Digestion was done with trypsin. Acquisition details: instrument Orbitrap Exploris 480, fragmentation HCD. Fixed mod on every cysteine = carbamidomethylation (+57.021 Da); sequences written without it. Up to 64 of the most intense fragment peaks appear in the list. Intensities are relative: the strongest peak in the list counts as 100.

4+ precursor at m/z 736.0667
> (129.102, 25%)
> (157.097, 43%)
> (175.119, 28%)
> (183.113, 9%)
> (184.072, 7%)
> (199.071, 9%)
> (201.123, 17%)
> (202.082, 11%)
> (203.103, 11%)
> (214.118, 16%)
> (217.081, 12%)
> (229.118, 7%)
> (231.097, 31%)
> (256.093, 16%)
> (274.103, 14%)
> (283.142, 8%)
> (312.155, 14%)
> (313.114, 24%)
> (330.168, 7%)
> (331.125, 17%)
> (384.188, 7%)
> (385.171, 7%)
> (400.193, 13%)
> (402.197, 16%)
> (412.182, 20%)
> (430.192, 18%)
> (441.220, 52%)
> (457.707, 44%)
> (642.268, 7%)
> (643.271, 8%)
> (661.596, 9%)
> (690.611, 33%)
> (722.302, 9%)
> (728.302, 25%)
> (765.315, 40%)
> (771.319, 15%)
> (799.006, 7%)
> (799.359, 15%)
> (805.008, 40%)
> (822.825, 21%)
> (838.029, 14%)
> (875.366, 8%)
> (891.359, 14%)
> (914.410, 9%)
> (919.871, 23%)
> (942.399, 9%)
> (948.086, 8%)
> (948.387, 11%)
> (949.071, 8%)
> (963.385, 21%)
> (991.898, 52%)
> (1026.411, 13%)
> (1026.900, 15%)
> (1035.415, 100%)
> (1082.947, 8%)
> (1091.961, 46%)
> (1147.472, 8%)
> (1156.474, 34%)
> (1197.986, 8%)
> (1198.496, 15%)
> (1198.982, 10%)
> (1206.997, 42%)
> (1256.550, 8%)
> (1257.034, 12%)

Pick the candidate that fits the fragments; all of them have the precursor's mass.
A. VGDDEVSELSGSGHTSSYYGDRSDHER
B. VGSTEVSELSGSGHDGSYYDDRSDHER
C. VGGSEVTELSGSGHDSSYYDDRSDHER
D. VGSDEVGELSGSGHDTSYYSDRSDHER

(C)

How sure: 0.99
Peak assignments: 175.119 = y1, 441.220 = y3, 643.271 = y5, 400.193 = y6++, 914.410 = y7, 457.707 = y7++, 765.315 = y12++, 822.825 = y13++, 891.359 = y14++, 919.871 = y15++, 963.385 = y16++, 991.898 = y17++, 661.596 = y17+++, 1035.415 = y18++, 690.611 = y18+++, 1091.961 = y19++, 728.302 = y19+++, 1156.474 = y20++, 771.319 = y20+++, 1206.997 = y21++, 805.008 = y21+++, 1256.550 = y22++, 838.029 = y22+++, 157.097 = b2, 214.118 = b3, 430.192 = b5, 1026.411 = y18-H2O++, 1026.900 = y18-NH3++, 1082.947 = y19-H2O++, 1147.472 = y20-H2O++, 1197.986 = y21-H2O++, 1198.496 = y21-NH3++, 283.142 = b4-H2O, 412.182 = b5-H2O, 129.102 = a2, 402.197 = a5, 183.113 = int VT-H2O, 184.072 = int GGS-H2O, 199.071 = int SE-H2O, 201.123 = int VT, 202.082 = int GGS, 203.103 = int TE-CO, 217.081 = int SE, 229.118 = int EV, 231.097 = int TE, 256.093 = int GSE-H2O, 274.103 = int GSE, 312.155 = int EVT-H2O, 330.168 = int EVT, 331.125 = int GGSE